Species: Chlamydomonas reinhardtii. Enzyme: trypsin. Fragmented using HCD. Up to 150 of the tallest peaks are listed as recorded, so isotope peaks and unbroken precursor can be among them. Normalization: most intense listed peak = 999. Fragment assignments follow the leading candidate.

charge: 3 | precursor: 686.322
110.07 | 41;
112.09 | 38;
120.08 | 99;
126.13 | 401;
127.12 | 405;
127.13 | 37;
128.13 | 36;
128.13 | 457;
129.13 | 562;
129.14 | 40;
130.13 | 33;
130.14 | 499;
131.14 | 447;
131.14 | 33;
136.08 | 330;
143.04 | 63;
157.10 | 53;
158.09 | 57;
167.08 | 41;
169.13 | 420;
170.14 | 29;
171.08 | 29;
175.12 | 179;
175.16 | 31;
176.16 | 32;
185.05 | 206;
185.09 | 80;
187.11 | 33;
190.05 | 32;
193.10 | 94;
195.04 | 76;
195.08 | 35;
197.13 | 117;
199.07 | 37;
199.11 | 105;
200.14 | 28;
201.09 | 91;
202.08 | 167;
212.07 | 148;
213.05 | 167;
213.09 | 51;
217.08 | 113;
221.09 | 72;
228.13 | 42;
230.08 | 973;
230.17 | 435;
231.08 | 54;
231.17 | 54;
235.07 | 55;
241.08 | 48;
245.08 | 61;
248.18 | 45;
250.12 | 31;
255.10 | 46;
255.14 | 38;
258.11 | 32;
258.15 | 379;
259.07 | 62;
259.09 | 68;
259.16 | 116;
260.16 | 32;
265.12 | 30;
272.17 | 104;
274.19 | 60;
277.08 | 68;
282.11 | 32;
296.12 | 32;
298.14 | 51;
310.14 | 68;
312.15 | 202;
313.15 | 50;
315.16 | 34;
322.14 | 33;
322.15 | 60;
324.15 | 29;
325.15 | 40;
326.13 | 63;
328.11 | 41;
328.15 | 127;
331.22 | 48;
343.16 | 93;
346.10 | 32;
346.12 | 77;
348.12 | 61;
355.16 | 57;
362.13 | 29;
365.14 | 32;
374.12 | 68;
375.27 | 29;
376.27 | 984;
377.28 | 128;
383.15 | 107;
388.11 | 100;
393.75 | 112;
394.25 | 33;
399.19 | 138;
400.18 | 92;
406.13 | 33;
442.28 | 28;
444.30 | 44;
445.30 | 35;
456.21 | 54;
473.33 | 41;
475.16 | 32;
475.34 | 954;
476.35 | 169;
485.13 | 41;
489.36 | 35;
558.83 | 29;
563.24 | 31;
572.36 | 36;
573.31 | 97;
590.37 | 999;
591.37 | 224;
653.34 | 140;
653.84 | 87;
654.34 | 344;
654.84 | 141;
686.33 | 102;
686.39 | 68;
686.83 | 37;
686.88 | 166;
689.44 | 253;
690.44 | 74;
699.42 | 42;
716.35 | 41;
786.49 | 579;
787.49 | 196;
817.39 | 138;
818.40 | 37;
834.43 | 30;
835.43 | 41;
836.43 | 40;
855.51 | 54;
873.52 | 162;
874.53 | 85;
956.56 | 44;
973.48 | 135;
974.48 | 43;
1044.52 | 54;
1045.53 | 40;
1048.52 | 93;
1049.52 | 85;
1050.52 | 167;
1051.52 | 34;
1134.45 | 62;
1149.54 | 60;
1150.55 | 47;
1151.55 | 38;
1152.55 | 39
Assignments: 376.27 y1 +K(tmt), 475.34 y2 +V, 590.37 y3 +D, 689.44 y4 +V, 786.49 y5 +P, 393.75 y5 2+, 873.52 y6 +S, 230.08 b2 +DN, 343.16 b3 +L, 400.18 b4 +G, 563.24 b5 +Y, 572.36 y3-H2O, 855.51 y6-H2O, 956.56 y7-CH4SO, 212.07 b2-H2O, 213.05 b2-NH3, 325.15 b3-H2O, 326.13 b3-NH3, 383.15 b4-NH3, 202.08 a2, 315.16 a3, 157.10 int SP-CO, 167.08 int SP-H2O, 169.13 int PV-CO, 185.09 int SP, 193.10 int GY-CO, 197.13 int PV, 199.07 int TD-H2O, 200.14 int NL-CO, 217.08 int TD, 221.09 int GY, 228.13 int NL, 235.07 int M(ox)S, 241.08 int EE-H2O, 245.08 int DE, 259.07 int EM(ox)-H2O, 259.09 int EE, 265.12 int YT, 277.08 int EM(ox), 312.15 int PVD, 322.14 int GYT, 328.11 int TDE-H2O, 346.12 int TDE, 374.12 int DEE, 388.11 int EEM(ox)-H2O, 399.19 int SPVD, 406.13 int EEM(ox), 475.16 int TDEE, 136.08 imm(Y), 230.17 cleaved tag, 126.13 reporter, 127.12 reporter, 127.13 reporter, 128.13 reporter, 128.13 reporter, 129.13 reporter, 129.14 reporter, 130.13 reporter, 130.14 reporter, 131.14 reporter, 131.14 reporter, 170.14 int PV-CO isotope, 231.08 b2 isotope, 231.17 cleaved tag isotope, 377.28 y1 isotope, 394.25 y5 2+ isotope, 476.35 y2 isotope, 591.37 y3 isotope, 690.44 y4 isotope, 787.49 y5 isotope, 874.53 y6 isotope
Peptide candidates:
- DNLGYTDEEM(ox)SPVDVK(tmt) (0.99)
Modified residues: oxidation on M10 and a TMT 6/10/11-plex tag on K16 | Calculated monoisotopic mass: 2055.9510 Da | Intensity explained: 70% | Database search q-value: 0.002 | Protein: RIB72 protein (CHLRE_02g091700v5, Q8LKK4) | Protein's organism: Chlamydomonas reinhardtii